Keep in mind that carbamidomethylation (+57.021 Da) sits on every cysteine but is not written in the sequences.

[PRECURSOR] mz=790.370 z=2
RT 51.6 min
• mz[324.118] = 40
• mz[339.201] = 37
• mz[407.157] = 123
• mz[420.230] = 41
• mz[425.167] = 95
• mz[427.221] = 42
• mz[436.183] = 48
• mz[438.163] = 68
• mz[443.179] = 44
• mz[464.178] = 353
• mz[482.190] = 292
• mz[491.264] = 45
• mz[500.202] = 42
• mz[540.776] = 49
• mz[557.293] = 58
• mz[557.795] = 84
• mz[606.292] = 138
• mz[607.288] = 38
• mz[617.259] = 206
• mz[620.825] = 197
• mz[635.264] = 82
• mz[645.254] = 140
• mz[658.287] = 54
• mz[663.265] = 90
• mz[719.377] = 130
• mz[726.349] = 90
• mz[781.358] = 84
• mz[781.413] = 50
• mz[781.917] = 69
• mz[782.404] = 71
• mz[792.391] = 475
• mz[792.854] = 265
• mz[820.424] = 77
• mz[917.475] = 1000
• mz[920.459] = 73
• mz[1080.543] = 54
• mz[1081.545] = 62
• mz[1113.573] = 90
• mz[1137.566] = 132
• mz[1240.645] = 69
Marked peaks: 324.118 b3-H2O, 420.230 y3, 425.167 b4-H2O, 427.221 internal PTLD, 443.179 b4, 482.190 b5-H2O, 491.264 y4, 500.202 b5, 540.776 y9^2, 606.292 y5, 645.254 b6-H2O, 658.287 internal PTLDAC, 663.265 b6, 719.377 y6, 781.358 parent-H2O^2, 820.424 y7, 917.475 y8, 1080.543 y9, 1081.545 y9 13C, 1137.566 y10
Rank 1: EPDTGYPTLDACLK [very strong, 99%]
Calculated monoisotopic mass: 1578.7236 Da
Explained intensity: 51%
Bonds covered: 8 of 13
Neutral mass: 1578.725 Da
Order not shown by the fragments: E1-T4, C12-K14

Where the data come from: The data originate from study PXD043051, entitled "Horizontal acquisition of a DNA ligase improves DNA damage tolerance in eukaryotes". The sample was obtained from Adineta vaga. Sample conditions: material: whole animal soluble protein extract. The protein sample was treated with trypsin for digestion. Spectra were acquired on timsTOF Pro.